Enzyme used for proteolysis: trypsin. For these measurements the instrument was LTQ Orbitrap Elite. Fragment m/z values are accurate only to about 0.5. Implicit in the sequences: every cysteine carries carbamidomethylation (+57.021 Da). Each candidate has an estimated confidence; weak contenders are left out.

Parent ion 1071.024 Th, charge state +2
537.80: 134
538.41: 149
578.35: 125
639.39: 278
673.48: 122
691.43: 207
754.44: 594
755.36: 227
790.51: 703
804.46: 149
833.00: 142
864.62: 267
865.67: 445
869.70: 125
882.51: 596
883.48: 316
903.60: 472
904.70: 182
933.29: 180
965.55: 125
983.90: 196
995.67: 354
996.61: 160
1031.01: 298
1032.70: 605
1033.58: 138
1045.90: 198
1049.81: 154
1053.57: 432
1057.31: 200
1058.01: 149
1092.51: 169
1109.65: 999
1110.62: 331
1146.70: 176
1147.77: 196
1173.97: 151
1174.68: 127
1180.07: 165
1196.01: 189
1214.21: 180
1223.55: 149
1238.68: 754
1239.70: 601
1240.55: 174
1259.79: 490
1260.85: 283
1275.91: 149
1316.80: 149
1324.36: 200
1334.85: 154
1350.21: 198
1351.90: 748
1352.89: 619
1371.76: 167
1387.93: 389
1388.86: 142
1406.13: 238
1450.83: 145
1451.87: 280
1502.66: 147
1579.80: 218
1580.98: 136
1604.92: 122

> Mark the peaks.
| m/z | ion |
|---|---|
| 538.41 | y4 |
| 639.39 | y5 +T |
| 754.44 | y6 +D |
| 882.51 | y7 +Q |
| 995.67 | y8 +I |
| 1109.65 | y9 +N |
| 1238.68 | y10 +E |
| 1351.90 | y11 +L |
| 1450.83 | y12 +V |
| 1579.80 | y13 +E |
| 933.29 | y16^2 +VDA |
| 691.43 | b6 |
| 790.51 | b7 +V |
| 903.60 | b8 +L |
| 1032.70 | b9 +E |
| 1146.70 | b10 +N |
| 1259.79 | b11 +I |
| 1387.93 | b12 +Q |
| 673.48 | b6-H2O |
| 755.36 | y6 M+1 |
| 883.48 | y7 M+1 |
| 904.70 | b8 M+1 |
| 996.61 | y8 M+1 |
| 1033.58 | b9 M+1 |
| 1110.62 | y9 M+1 |
| 1239.70 | y10 M+1 |
| 1260.85 | b11 M+1 |
| 1352.89 | y11 M+1 |
| 1388.86 | b12 M+1 |
| 1580.98 | y13 M+1 |

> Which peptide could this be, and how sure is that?
YIVDAEVLENIQDTDEFK 90%

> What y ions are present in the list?
y4, y5, y6, y7, y8, y9, y10, y11, y12, y13 and y16.

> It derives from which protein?
Retrotransposon hotspot (RHS) protein 1 (Tb927.5.295b, B2ZWB7), residues 111 to 128.

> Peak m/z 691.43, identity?
Identity of m/z 691.43: b6 - the first 6 residues (YIVDAE), charge 1+.